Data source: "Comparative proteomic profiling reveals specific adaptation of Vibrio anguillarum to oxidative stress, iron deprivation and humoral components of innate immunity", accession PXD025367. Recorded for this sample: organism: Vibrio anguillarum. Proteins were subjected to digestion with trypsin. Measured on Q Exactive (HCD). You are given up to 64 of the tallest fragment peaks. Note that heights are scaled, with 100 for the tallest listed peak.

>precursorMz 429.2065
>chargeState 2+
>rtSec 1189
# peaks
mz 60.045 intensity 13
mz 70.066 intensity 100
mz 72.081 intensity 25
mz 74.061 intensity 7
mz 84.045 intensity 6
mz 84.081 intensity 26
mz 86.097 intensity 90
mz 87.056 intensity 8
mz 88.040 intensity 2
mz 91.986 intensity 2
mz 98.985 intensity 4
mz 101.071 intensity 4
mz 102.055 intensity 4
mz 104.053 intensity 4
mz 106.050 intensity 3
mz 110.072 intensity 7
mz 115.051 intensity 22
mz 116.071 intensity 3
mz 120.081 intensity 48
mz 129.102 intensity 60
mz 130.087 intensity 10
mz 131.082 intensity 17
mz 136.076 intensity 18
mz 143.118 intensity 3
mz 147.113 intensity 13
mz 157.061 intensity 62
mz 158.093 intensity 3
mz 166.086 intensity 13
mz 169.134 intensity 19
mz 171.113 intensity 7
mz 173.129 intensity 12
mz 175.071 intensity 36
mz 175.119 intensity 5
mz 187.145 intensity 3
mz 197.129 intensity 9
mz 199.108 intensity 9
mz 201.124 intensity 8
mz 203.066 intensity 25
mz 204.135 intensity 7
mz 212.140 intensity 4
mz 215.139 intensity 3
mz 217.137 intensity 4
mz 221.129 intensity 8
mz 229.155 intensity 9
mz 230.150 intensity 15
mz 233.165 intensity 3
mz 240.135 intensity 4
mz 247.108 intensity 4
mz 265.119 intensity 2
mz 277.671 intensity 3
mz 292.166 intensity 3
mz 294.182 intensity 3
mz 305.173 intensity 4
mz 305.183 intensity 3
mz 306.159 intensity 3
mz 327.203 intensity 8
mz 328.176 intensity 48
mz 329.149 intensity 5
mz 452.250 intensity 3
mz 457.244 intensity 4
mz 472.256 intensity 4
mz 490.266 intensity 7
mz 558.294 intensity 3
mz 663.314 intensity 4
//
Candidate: SDPTKYF (probable)
Molecular formula: C40H56N8O13
Monoisotopic mass: 856.3967 Da
Error: +2.1 ppm
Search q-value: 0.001
Neutral mass: 856.398 Da
Residues the ladder does not order: S1-D2
Annotated peaks: [(70.066, "immonium P"), (120.081, "immonium F"), (328.176, "y5++"), (175.071, "a2+"), (84.081, "immonium K-NH3"), (203.066, "b2+"), (136.076, "immonium Y"), (60.045, "a1+"), (166.086, "y1+"), (327.203, "internal-PTK"), (74.061, "immonium T"), (490.266, "internal-PTKY"), (329.149, "y2+"), (457.244, "y3+"), (558.294, "y4+"), (88.040, "immonium D")]